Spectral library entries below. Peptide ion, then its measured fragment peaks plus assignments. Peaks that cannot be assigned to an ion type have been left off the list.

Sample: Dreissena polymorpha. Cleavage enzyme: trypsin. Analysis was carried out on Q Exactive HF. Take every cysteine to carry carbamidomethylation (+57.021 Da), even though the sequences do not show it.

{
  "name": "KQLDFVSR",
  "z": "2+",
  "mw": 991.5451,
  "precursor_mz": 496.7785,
  "data": [[72.081,54.6,"V immonium"],[84.045,6.6,"Q-17 immonium"],[84.081,86.5,"K-17 immonium"],[86.097,100.0,"L/I immonium"],[101.071,11.4,"Q immonium"],[101.108,3.3,"a1"],[120.081,13.6,"F immonium"],[158.092,3.2,"y1-17"],[175.119,26.1,"y1"],[239.150,8.8,"b2-18"],[240.134,12.8,"b2-17"],[245.123,3.1,"y2-17"],[262.152,3.1,"y2"],[361.218,3.5,"y3"],[423.725,4.0,"y7-18^2"],[488.268,3.4,"parent-17^2"],[508.288,26.3,"y4"],[623.313,15.8,"y5"],[718.391,7.5,"y6-18"],[736.401,39.3,"y6"],[846.452,3.4,"y7-18"],[847.437,8.7,"y7-17"],[864.457,21.6,"y7"]]
}
Certainty: confident

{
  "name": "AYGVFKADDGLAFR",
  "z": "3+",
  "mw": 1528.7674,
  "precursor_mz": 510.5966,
  "data": [[120.081,28.8,"F immonium"],[129.102,45.6,"internal GV-28"],[136.076,100.0,"Y immonium"],[143.118,1.8,"internal GL-28"],[157.097,1.6,"internal GV"],[157.134,4.5,"internal LA-28"],[158.092,1.8,"y1-17"],[171.113,1.6,"internal GL"],[175.119,14.6,"y1"],[185.128,1.2,"internal LA"],[200.140,15.6,"internal KA"],[207.113,40.3,"a2"],[221.093,3.6,"internal YG"],[235.108,6.4,"b2"],[242.150,1.3,"internal GLA"],[276.170,9.9,"internal FK"],[292.129,3.4,"b3"],[305.161,1.5,"y2-17"],[320.162,1.3,"internal YGV"],[322.187,3.5,"y2"],[376.199,1.4,"y3-17"],[393.223,6.6,"y3"],[488.246,1.4,"y9-17^2"],[496.761,6.0,"y9^2"],[563.330,12.8,"y5"],[570.294,2.9,"y10^2"],[648.345,6.3,"y12^2"],[678.357,11.4,"y6"],[793.381,11.1,"y7"],[864.420,34.1,"y8"],[992.515,11.5,"y9"],[1139.587,5.0,"y10"]]
}
Certainty: confident

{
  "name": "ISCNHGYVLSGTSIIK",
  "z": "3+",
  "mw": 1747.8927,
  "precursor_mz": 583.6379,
  "data": [[129.102,48.0,"y1-18"],[130.086,26.8,"y1-17"],[133.043,18.1,"C(cam) immonium"],[136.076,25.7,"Y immonium"],[147.113,46.0,"y1"],[173.128,35.7,"a2"],[201.123,31.1,"b2"],[260.196,49.9,"y2"],[359.191,13.8,"internal LSGT"],[373.281,12.2,"y3"],[460.314,14.5,"y4"],[561.362,7.1,"y5"],[618.383,37.2,"y6"],[669.276,17.2,"b6"],[705.413,100.0,"y7"],[804.344,19.0,"a7"],[818.498,38.0,"y8"],[832.339,52.9,"b7"],[903.410,17.0,"a8"],[917.567,12.3,"y9"],[931.407,56.7,"b8"],[1137.658,21.8,"y11"]]
}
Certainty: confident

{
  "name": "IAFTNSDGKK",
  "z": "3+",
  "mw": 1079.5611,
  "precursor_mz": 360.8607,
  "data": [[84.081,22.3,"K-17 immonium"],[86.097,100.0,"L/I immonium"],[87.056,1.5,"N immonium"],[101.108,1.6,"K immonium"],[120.081,69.7,"F immonium"],[129.102,41.9,"y1-18"],[130.086,16.6,"y1-17"],[147.113,62.6,"y1"],[157.134,13.5,"a2"],[185.129,8.6,"b2"],[186.124,7.3,"internal GK"],[191.118,27.3,"internal AF-28"],[216.098,2.0,"internal TN"],[219.113,8.3,"internal AF"],[221.128,7.4,"internal FT-28"],[249.123,2.0,"internal FT"],[257.199,1.5,"y2-18"],[275.207,2.4,"y2"],[332.229,11.9,"y3"],[375.195,2.7,"y7^2"],[447.258,2.3,"y4"],[534.290,6.9,"y5"],[631.307,2.4,"y6-17"],[648.333,7.9,"y6"],[732.350,2.5,"y7-17"],[749.378,14.8,"y7"]]
}
Certainty: confident

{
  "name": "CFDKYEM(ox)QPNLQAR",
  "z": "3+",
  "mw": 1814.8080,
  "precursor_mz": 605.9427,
  "data": [[133.043,20.9,"a1"],[136.076,33.6,"Y immonium"],[158.093,4.0,"y1-17"],[175.119,25.3,"y1"],[184.108,3.8,"internal PN-28"],[212.102,12.5,"internal PN"],[226.119,10.3,"internal QP"],[244.131,3.7,"internal DK"],[246.156,5.5,"y2"],[280.111,52.7,"a2"],[308.106,4.1,"b2"],[325.188,3.9,"internal PNL"],[349.700,10.8,"y6^2"],[357.186,4.4,"y3-17"],[374.214,12.5,"y3"],[407.194,4.3,"internal DKY"],[423.134,9.5,"b3"],[487.298,23.1,"y4"],[584.315,4.0,"y5-17"],[681.365,10.6,"y6-17"],[696.280,3.7,"b5-18"],[697.264,4.3,"b5-17"],[698.396,100.0,"y6"],[809.420,18.1,"y7-17"],[826.449,10.4,"y7"],[843.333,10.6,"b6"]]
}
Certainty: confident

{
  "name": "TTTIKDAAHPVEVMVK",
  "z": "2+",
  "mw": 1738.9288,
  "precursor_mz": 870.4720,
  "data": [[129.102,50.8,"y1-18"],[130.086,25.1,"y1-17"],[147.113,26.1,"y1"],[169.133,10.4,"internal PV-28"],[175.107,12.2,"a2"],[185.092,18.5,"b2-18"],[197.128,11.2,"internal PV"],[203.102,15.3,"b2"],[229.118,4.8,"internal VE"],[242.185,9.3,"internal IK"],[246.181,28.6,"y2"],[286.140,100.0,"b3-18"],[304.149,25.4,"b3"],[326.170,21.0,"internal PVE"],[377.221,24.7,"y3"],[386.202,8.0,"internal KDAA"],[389.238,9.2,"a4"],[395.166,11.8,"internal DAAH"],[399.224,24.7,"b4-18"],[417.234,9.4,"b4"],[425.240,25.9,"internal PVEV"],[470.248,8.3,"b9^2"],[476.290,20.6,"y4"],[556.279,16.1,"internal PVEVM"],[568.307,9.2,"b11^2"],[605.328,16.6,"y5"],[632.830,58.4,"b12^2"],[655.348,12.5,"internal PVEVMV"],[660.357,14.8,"b6"],[662.357,11.4,"y12^2"],[682.364,33.7,"b13^2"],[731.390,8.8,"b7"],[747.887,12.5,"b14^2"],[769.423,8.9,"y14^2"],[797.416,4.4,"b15^2"],[801.451,79.8,"y7"],[911.491,14.9,"a9"],[920.495,10.8,"y8-18"],[938.513,23.1,"y8"],[939.493,66.4,"b9"],[1009.540,14.5,"y9"],[1080.589,18.7,"y10"],[1177.596,10.0,"y11-18"],[1195.611,48.8,"y11"],[1264.654,11.4,"b12"],[1323.703,39.2,"y12"],[1363.722,12.0,"b13"]]
}
Certainty: confident